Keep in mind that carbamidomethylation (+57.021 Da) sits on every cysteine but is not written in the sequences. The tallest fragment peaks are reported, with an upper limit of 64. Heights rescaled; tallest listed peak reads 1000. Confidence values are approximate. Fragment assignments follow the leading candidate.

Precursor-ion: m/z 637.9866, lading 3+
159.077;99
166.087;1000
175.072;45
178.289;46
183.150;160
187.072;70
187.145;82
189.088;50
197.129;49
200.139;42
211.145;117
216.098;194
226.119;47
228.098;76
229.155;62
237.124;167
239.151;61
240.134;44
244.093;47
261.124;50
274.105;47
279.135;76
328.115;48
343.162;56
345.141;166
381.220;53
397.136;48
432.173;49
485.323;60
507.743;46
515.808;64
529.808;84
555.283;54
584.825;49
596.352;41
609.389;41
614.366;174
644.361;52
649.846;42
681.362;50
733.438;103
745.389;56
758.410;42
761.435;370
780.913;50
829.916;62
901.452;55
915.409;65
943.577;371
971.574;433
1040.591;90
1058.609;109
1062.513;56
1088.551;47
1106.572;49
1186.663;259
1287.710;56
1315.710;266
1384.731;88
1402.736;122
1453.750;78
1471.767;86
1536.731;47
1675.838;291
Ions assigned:
166.087,y1
237.124,y2
485.323,b4
614.366,b5
761.435,b6
381.220,b6(2+)
971.574,b8
1058.609,b9
529.808,b9(2+)
1186.663,b10
1315.710,b11
1402.736,b12
745.389,b13(2+)
780.913,b14(2+)
1675.838,b15
239.151,b2-NH3
596.352,b5-H2O
1040.591,b9-H2O
584.825,b10-H2O(2+)
649.846,b11-NH3(2+)
1384.731,b12-H2O
1471.767,b13-H2O
829.916,b15-NH3(2+)
733.438,a6
943.577,a8
1287.710,a11
159.077,int SA
175.072,int SS
183.150,int PI-CO
187.072,int AD
211.145,int PI
216.098,int SQ
274.105,int SAD
345.141,int SQE
432.173,int SQES
555.283,int PISQE
Candidate peptides:
* VRTKEFPISQESSADAF 99%
Elemental formula: C84H130N22O29 | Precursor error: +0.3 ppm | Matched intensity: 79% | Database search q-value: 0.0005

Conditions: The sample comes from Caenorhabditis elegans. Sample conditions: strain: syp-4::ha(ie29); gfp::cosa-1(meIs8); genotype: HA-tagged SYP-4, GFP-tagged COSA-1; material: meiotic nuclei from germline; time: young adult (48 hours after L1); medium: peptone-enriched nematode growth medium with E. coli OP50; treatment: bait: anti-HA antibody (SYP-4::HA); extract: anti-HA immunoprecipitation, in-gel digestion. enzyme=chymotrypsin.